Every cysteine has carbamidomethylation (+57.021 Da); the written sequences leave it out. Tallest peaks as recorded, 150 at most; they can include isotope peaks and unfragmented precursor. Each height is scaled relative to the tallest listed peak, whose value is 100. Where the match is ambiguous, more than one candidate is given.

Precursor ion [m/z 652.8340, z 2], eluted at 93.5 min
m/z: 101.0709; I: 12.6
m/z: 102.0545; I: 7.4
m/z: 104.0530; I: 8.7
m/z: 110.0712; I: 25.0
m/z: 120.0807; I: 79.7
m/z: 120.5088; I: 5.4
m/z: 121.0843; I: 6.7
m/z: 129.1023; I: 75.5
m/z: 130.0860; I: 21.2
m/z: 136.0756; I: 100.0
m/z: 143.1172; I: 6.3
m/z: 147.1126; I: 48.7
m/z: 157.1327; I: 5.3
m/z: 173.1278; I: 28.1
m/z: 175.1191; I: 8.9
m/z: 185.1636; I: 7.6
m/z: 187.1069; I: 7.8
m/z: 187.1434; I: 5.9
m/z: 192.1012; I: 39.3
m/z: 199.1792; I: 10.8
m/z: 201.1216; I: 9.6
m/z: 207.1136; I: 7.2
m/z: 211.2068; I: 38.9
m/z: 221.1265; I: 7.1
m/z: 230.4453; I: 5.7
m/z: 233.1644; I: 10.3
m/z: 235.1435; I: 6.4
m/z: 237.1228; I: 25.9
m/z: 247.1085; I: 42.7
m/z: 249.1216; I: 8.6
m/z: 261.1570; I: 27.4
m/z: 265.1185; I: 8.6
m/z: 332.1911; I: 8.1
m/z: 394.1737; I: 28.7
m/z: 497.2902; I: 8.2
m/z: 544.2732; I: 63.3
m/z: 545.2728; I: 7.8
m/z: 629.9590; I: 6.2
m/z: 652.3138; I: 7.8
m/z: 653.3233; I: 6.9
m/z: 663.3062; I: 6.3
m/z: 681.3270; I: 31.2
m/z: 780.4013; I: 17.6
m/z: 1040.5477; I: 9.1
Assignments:
147.1126: y_1
261.1570: y_2
332.1911: y_3
544.2732: y_5
681.3270: y_6
780.4013: y_7
1040.5477: y_9
265.1185: b_2
129.1023: y_1-H2O
130.0860: y_1-NH3
247.1085: b_2-H2O
394.1737: b_3-H2O
237.1228: a_2
221.1265: internal TF-CO
249.1216: internal TF
497.2902: internal FLVH
110.0712: immonium H
120.0807: immonium F
136.0756: immonium Y
121.0843: immonium F isotope
545.2728: y_5 isotope
Likeliest peptide: YTFLVHPDANK, 0.99
Mods: none; Calculated monoisotopic mass: 1303.6561 Da; Precursor error: -2.0 ppm; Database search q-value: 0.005; Residues the ladder does not order: Y1-T2, F3-L4, P7-D8

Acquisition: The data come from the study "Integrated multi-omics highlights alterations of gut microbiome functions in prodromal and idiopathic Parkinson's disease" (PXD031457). Conditions of this sample: organism: human gut metagenome; material: feces; clinical group: idiopathic REM sleep behaviour disorder. Digestion enzyme: trypsin. Recorded on Q Exactive HF.